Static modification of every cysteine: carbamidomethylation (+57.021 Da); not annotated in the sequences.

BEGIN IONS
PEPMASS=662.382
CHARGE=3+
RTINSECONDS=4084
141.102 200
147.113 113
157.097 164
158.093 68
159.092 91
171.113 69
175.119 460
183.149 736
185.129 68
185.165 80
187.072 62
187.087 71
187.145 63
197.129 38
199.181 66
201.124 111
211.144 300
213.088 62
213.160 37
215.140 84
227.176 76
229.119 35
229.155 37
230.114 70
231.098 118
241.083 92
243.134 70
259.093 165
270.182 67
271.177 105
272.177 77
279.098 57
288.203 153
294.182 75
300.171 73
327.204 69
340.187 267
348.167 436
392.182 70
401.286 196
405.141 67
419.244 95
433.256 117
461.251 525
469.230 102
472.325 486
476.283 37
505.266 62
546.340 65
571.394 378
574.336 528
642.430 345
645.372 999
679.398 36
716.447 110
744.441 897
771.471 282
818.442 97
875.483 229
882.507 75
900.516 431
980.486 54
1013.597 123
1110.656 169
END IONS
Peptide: [Gln->pyro-Glu]-QVHLLAVMPIEEAVAILR (prob. 99%)
PTMs: cyclisation to pyroglutamate on the N-terminus
Chemical formula: C91H153N23O24S
Explained intensity: 81%
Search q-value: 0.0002
Stretches of unproven order: Q1-H3
Fragment ions: y1-NH3 = 158.09, int. AV = 171.11, y1 = 175.12, int. PI-CO = 183.15, int. LA = 185.13, int. LL-CO = 199.18, int. PI = 211.14, int. IE-CO = 215.14, int. LL = 227.18, int. EE-CO = 231.10, int. EE-H2O = 241.08, int. IE = 243.13, int. EE = 259.09, y2-NH3 = 271.18, y2 = 288.20, int. PIE = 340.19, b3 = 348.17, y3 = 401.29, a4 = 433.26, b4 = 461.25, int. PIEE = 469.23, y4 = 472.33, a5 = 546.34, y5 = 571.39, b5 = 574.34, y6 = 642.43, b6 = 645.37, a7 = 716.45, b7 = 744.44, y7 = 771.47, b8 = 875.48, y8-H2O = 882.51, y8 = 900.52, y9 = 1013.60, y10 = 1110.66

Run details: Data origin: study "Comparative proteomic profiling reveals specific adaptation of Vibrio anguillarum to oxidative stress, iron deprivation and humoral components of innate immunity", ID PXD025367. The specimen is from Vibrio anguillarum. Protease for the digest: trypsin. Fragment spectra were generated by HCD and measured on Q Exactive.